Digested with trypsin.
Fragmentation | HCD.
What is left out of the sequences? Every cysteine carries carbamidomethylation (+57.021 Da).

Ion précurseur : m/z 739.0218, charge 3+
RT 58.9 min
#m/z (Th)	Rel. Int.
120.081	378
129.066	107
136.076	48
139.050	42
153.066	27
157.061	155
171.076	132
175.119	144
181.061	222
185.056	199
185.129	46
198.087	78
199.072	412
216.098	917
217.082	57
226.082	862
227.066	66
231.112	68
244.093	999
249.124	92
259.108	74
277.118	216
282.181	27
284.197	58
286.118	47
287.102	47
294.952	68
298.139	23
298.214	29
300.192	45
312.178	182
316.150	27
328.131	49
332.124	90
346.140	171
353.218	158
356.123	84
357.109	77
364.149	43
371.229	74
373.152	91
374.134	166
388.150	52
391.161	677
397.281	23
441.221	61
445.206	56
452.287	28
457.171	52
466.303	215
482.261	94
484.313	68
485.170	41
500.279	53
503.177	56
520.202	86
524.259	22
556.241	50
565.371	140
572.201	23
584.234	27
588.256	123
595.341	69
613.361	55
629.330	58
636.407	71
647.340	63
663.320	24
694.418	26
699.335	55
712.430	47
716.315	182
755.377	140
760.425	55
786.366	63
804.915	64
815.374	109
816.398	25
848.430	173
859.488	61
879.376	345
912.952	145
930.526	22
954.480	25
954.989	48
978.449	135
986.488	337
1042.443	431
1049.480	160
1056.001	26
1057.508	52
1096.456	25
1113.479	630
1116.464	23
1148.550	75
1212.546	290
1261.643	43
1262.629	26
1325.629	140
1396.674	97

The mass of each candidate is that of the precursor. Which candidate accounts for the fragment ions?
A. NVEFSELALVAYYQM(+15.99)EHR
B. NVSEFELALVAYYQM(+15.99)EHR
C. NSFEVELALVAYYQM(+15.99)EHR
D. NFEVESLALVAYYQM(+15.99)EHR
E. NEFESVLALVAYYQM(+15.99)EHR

The answer is E. The matched b and y ions number 13 for A, 13 for B, 13 for C, 15 for D and 20 for E.

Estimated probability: 0.99
Assignments:
Imm-F: 120.081
Imm-Y: 136.076
y_1: 175.119
internal-LA: 185.129
internal-ES-H2O: 199.072
a_2: 216.098
internal-ES: 217.082
b_2-H2O: 226.082
b_2-NH3: 227.066
b_2: 244.093
internal-EF-CO: 249.124
internal-EF-H2O: 259.108
internal-EF: 277.118
internal-SVL-H2O: 282.181
internal-VLA: 284.197
y_4-NH3 2+: 286.118
internal-ESV-H2O: 298.139
internal-LAL: 298.214
internal-SVL: 300.192
y_2: 312.178
internal-ESV: 316.150
internal-FES-H2O: 346.140
internal-FES: 364.149
internal-SVLA: 371.229
b_3-H2O: 373.152
b_3-NH3: 374.134
b_3: 391.161
internal-VLAL: 397.281
y_3: 441.221
b_4-NH3: 503.177
b_4: 520.202
y_4-CH4SO: 524.259
y_4: 588.256
y_10 2+: 663.320
y_5: 716.315
y_12 2+: 755.377
y_13 2+: 804.915
y_6-CH4SO: 815.374
y_14 2+: 848.430
y_6: 879.376
y_15 2+: 912.952
y_7-CH4SO: 978.449
y_16 2+: 986.488
y_7: 1042.443
y_8-CH4SO: 1049.480
y_8-NH3: 1096.456
y_8: 1113.479
y_9-CH4SO: 1148.550
y_9: 1212.546
y_10: 1325.629
y_11: 1396.674